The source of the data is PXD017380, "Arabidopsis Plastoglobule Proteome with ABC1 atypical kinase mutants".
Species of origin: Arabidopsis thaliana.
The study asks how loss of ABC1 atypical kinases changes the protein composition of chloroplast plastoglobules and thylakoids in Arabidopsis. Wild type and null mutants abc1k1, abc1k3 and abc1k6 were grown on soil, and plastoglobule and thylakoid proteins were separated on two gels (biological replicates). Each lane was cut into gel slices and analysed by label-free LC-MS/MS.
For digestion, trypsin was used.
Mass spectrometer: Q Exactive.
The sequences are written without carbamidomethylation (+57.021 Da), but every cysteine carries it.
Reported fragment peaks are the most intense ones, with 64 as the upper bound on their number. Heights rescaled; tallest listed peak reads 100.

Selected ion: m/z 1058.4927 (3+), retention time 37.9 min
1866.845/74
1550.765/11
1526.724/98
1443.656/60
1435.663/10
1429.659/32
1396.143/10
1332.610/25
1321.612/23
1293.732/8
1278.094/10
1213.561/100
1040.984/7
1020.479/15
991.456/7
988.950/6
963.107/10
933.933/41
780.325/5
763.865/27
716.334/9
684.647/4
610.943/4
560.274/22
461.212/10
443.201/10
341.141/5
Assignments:
* 1332.61 = y10
* 1429.66 = y11 +P
* 1526.72 = y12 +P
* 763.87 = y12++
* 1866.85 = y15 +PEN
* 933.93 = y15++
* 991.46 = y16++ +D
* 1040.98 = y17++ +V
* 1213.56 = y20++ +PFT
* 1278.09 = y21++ +E
* 1321.61 = y22++ +S
* 1443.66 = y24++ +PF
* 560.27 = internal PFTVD
Leading candidate: STVPFSEPFTVDPENPPPEKDYNEYFK (good)
Mass error: +0.3 ppm | Explained intensity: 82% | Neutral mass: 3172.456 Da